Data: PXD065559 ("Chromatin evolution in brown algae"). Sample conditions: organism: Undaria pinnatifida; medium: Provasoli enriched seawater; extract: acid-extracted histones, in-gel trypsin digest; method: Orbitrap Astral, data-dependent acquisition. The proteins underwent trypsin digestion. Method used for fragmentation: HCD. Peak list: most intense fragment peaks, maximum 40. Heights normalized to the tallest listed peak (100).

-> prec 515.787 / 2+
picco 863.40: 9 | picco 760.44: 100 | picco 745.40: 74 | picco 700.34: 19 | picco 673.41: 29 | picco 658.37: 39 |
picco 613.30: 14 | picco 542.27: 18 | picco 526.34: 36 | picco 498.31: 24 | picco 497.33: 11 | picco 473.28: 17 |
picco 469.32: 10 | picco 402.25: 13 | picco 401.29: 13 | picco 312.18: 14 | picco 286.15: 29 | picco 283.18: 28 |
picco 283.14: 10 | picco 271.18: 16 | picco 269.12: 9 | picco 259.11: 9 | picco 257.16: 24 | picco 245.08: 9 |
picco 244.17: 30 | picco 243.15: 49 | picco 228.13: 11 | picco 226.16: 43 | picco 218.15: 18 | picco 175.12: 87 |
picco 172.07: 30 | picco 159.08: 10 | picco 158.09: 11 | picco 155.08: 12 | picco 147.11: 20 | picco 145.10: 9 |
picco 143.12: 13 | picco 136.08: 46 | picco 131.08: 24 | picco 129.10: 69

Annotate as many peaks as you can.
y(1) +K (147.11), y(2) +P (244.17), y(4) +PK (469.32), y(5) +G (526.34), y(6) +F (673.41), y(7) +S (760.44), b(3) +GGG (172.07), y(1)-H2O (129.10), y(2)-H2O (226.16), internal-GPK (283.18)

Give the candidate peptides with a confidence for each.
GGGVSFGPKPK
Conf.: 99%

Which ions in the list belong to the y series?
y1, y2, y4, y5, y6 and y7.